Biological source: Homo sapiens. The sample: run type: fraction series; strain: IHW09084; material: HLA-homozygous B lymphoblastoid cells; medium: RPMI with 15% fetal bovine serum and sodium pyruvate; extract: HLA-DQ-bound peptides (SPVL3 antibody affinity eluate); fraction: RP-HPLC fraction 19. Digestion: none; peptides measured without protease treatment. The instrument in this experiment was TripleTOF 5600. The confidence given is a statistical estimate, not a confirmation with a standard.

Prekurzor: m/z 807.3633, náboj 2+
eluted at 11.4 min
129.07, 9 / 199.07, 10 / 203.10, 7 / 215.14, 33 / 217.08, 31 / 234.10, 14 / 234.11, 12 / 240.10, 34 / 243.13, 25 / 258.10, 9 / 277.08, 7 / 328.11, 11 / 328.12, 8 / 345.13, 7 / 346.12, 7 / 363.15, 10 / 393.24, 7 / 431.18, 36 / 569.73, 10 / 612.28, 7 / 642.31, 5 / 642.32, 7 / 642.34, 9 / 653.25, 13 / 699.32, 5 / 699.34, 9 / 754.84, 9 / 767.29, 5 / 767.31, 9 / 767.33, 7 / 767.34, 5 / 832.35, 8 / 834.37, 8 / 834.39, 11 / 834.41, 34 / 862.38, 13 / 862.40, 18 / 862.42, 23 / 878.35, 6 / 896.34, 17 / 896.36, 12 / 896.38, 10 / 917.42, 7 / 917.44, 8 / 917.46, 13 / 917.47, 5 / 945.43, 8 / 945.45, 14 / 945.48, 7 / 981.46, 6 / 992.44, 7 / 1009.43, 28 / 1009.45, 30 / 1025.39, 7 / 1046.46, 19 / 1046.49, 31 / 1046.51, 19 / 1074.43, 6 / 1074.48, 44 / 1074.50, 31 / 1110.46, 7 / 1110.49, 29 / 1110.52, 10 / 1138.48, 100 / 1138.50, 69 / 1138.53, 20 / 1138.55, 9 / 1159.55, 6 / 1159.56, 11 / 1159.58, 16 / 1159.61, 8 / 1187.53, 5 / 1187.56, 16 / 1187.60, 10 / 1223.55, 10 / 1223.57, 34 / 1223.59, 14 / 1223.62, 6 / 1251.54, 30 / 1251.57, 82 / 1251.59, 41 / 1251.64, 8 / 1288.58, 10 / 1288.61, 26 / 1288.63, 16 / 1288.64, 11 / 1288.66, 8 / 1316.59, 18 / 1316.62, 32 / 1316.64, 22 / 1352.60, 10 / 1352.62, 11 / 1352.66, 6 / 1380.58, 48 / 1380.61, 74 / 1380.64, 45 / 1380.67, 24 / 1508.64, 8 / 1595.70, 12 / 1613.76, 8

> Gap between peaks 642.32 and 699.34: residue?
gap=57.02; residue=glycine (G); residue mass=57.02

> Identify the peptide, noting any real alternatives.
LEENRGYM(+15.99)EIEQS
Confidence in the match: 99%

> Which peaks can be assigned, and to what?
* 234.11 = y2 +QS
* 363.15 = y3 +E
* 243.13 = b2 +LE
* 642.32 = b5 +ENR
* 699.34 = b6 +G
* 862.40 = b7 +Y
* 1009.43 = b8 +M(+15.99)
* 1138.48 = b9 +E
* 1251.57 = b10 +I
* 1380.61 = b11 +E
* 1508.64 = b12 +Q
* 754.84 = b12(2+)
* 217.08 = y2-17
* 345.13 = y3-18
* 346.12 = y3-17
* 1110.49 = y9-18
* 945.45 = b8-64
* 1074.48 = b9-64
* 1187.56 = b10-64
* 1316.62 = b11-64
* 215.14 = a2
* 834.41 = a7
* 1223.57 = a10